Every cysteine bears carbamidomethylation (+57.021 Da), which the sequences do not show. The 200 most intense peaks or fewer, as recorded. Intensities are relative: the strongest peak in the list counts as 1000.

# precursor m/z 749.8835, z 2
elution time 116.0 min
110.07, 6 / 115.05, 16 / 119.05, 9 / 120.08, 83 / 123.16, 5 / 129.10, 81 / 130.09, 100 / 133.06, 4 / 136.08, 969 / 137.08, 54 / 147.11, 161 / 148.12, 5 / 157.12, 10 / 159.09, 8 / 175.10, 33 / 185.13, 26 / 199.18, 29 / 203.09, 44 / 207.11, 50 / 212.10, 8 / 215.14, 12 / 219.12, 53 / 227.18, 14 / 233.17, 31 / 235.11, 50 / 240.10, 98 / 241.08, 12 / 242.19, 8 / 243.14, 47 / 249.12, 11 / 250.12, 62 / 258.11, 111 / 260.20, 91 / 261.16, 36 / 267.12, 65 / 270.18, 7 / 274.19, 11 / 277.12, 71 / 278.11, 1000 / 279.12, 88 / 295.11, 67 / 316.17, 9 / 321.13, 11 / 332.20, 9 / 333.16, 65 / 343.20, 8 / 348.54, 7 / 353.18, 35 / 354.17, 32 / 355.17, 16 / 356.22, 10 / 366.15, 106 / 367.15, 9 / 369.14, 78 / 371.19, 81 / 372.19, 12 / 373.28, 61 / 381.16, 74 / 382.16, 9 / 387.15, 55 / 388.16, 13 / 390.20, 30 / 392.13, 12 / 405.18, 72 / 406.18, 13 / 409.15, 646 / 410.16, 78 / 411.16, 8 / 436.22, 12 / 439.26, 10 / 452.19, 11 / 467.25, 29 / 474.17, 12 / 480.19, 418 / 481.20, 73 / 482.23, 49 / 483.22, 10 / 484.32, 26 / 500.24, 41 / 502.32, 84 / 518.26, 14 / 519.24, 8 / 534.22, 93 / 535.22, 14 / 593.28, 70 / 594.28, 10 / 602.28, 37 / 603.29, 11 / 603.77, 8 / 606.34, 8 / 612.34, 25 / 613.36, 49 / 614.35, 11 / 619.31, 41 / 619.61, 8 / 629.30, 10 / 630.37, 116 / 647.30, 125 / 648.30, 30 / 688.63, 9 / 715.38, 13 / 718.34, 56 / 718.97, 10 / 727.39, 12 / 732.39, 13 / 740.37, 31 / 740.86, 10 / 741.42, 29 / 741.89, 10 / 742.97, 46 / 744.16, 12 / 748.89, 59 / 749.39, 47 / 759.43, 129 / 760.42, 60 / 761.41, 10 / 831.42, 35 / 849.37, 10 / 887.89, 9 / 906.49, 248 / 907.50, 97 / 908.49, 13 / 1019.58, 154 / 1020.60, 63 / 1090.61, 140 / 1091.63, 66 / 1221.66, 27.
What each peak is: 147.11 = y1 +K; 260.20 = y2 +I; 373.28 = y3 +L; 502.32 = y4 +E; 759.43 = y6 +EQ; 906.49 = y7 +F; 1019.58 = y8 +L; 1090.61 = y9 +A; 1221.66 = y10 +M; 115.05 = b1 +(carb)-A; 278.11 = b2 +Y; 409.15 = b3 +M; 480.19 = b4 +A; 593.28 = b5 +L; 130.09 = y1-NH3; 242.19 = y2-H2O; 613.36 = y5-NH3; 741.42 = y6-H2O; 250.12 = a2; 381.16 = a3; 452.19 = a4; 185.13 = int AL; 199.18 = int LI-CO; 203.09 = int MA; 215.14 = int EL-CO; 227.18 = int LI; 240.10 = int EQ-H2O; 243.14 = int EL; 249.12 = int FE-CO; 258.11 = int EQ; 267.12 = int YM-CO; 277.12 = int FE; 295.11 = int YM; 316.17 = int MAL; 332.20 = int ALF; 353.18 = int QEL-H2O; 356.22 = int ELI; 366.15 = int YMA; 369.14 = int EQE-H2O; 371.19 = int QEL; 372.19 = int LFE-H2O; 387.15 = int EQE; 390.20 = int LFE; 405.18 = int FEQ; 518.26 = int LFEQ; 534.22 = int FEQE; 120.08 = immonium F; 136.08 = immonium Y; 137.08 = immonium Y iso1; 148.12 = y1 iso1; 279.12 = b2 iso1; 367.15 = int YMA iso1; 382.16 = a3 iso1; 406.18 = int FEQ iso1; 410.16 = b3 iso1; 411.16 = b3 iso2; 481.20 = b4 iso1; 535.22 = int FEQE iso1; 594.28 = b5 iso1; 907.50 = y7 iso1; 908.49 = y7 iso2
Sequence: (carb)-AYMALFEQELIK [high]
Modified residues: carbamylation on the N-terminus
Molecular formula: C69H107N15O20S
Calculated mass: 1497.7538 Da
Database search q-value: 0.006
Observed mass: 1497.752 Da

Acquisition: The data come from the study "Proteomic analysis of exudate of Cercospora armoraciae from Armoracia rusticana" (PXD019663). Organism(s): Cercospora armoraciae. Sample conditions: material: hyphal exudate droplets; medium: potato dextrose agar; time: 20 days growth. Cleaved with trypsin. Run on Orbitrap Fusion Lumos.